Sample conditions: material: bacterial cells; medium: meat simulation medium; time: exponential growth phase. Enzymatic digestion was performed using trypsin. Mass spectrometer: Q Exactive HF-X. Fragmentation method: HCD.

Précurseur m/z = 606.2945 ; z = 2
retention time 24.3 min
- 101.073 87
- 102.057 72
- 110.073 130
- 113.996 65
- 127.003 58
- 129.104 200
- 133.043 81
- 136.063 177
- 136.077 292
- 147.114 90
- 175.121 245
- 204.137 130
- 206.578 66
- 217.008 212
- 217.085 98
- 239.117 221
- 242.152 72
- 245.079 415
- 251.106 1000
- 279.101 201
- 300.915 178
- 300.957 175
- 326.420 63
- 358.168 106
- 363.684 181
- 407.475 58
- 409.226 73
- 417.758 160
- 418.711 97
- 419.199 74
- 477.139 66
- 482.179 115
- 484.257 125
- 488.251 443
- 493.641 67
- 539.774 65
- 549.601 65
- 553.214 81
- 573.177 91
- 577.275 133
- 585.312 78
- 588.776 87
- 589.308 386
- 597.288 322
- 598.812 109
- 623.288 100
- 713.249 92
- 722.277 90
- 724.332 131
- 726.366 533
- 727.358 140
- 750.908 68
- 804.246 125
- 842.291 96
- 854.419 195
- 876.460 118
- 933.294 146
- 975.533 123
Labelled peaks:
175.121,y_1 +R
488.251,y_4 +PSE
589.308,y_5 +T
726.366,y_6 +H
363.684,y_6^2+
854.419,y_7 +Q
484.257,y_8^2+ +L
245.079,b_2 +DE
358.168,b_3 +L
623.288,b_5 +QH
724.332,b_6 +T
418.711,y_7-H2O^2+
419.199,y_7-NH3^2+
539.774,y_9-H2O^2+
217.085,a_2
597.288,p-H2O^2+
101.073,Imm-Q
102.057,Imm-E
110.073,Imm-H
What it could be:
* DELQHTPSER 0.99
Modified residues: none
Molecular formula: C49H78N16O20
Mass error: +13.7 ppm
Intensity explained: 41%
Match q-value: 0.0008
Stretches of unproven order: D1-E2, P7-E9